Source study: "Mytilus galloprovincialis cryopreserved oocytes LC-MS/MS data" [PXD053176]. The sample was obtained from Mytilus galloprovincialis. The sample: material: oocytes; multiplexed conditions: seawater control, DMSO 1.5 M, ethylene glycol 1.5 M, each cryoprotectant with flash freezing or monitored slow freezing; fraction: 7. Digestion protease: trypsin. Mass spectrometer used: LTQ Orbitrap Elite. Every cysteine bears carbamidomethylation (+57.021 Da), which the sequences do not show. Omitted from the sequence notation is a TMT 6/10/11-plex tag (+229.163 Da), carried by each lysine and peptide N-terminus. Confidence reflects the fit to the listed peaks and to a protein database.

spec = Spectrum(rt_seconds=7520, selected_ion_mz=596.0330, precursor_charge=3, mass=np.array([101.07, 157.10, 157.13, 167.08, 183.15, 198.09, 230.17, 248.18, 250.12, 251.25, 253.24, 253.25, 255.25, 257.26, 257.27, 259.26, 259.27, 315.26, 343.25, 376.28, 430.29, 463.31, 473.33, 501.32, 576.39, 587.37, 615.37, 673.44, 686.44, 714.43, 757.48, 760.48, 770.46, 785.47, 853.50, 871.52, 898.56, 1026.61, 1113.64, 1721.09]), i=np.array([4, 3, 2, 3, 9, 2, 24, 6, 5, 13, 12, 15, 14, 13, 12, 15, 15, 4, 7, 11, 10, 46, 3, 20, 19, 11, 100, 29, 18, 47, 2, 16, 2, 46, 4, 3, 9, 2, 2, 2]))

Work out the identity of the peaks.
376.28 y1
463.31 y2
576.39 y3
673.44 y4
760.48 y5
343.25 b1
430.29 b2
501.32 b3
615.37 b4
714.43 b5
785.47 b6
898.56 b7
1026.61 b8
1113.64 b9
315.26 a1
473.33 a3
587.37 a4
686.44 a5
757.48 a6
101.07 immonium Q
230.17 intact tag

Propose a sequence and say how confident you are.
LSANVALQSPISK (prob. 99%)

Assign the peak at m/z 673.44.
The peak at m/z 673.44 is assigned to y4, which represents the last 4 residues (PISK), charge 1+.